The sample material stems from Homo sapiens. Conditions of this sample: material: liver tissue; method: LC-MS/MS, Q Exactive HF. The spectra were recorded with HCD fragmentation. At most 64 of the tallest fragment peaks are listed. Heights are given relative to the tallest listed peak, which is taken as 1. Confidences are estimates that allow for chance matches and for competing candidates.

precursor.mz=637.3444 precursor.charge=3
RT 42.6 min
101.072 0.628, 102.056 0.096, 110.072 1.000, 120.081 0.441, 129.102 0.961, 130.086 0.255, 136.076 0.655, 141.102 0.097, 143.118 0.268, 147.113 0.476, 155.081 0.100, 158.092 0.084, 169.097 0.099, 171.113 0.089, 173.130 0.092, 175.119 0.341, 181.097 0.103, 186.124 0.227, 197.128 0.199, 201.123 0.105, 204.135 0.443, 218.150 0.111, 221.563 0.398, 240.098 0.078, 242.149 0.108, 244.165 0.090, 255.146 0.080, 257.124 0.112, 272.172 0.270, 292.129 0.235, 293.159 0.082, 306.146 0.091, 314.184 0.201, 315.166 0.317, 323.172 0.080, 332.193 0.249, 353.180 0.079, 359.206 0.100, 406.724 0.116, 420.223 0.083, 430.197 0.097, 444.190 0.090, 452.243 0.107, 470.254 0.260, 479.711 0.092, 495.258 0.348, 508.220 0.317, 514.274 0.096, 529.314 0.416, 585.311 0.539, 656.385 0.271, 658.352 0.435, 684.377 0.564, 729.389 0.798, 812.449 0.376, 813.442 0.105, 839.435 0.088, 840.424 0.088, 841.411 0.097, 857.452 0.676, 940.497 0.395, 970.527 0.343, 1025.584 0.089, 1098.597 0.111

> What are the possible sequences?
{"TRGQAAVQQLQAEGLSPR": "99%"}

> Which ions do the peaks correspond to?
101.072 = imm(Q), 102.056 = imm(E), 158.092 = b3^2, 175.119 = y1, 242.149 = int AAV, 255.146 = y2-17, 257.124 = int GQA, 272.172 = y2, 293.159 = b6^2, 359.206 = y3, 406.724 = b8^2, 420.223 = y8-18^2, 514.274 = b5, 529.314 = y5, 585.311 = b6, 656.385 = a7, 658.352 = y6, 684.377 = b7, 729.389 = y7, 839.435 = y8-18, 840.424 = y8-17, 857.452 = y8, 940.497 = b9, 970.527 = y9, 1098.597 = y10

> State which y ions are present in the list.
y1, y2, y3, y5, y6, y7, y8, y9 and y10.

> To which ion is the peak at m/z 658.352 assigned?
What appears at m/z 658.352 is y6, namely the last 6 residues (EGLSPR), charge 1+.

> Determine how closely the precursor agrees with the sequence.
Calculation gives m/z 637.3449, hence an error of -0.8 ppm.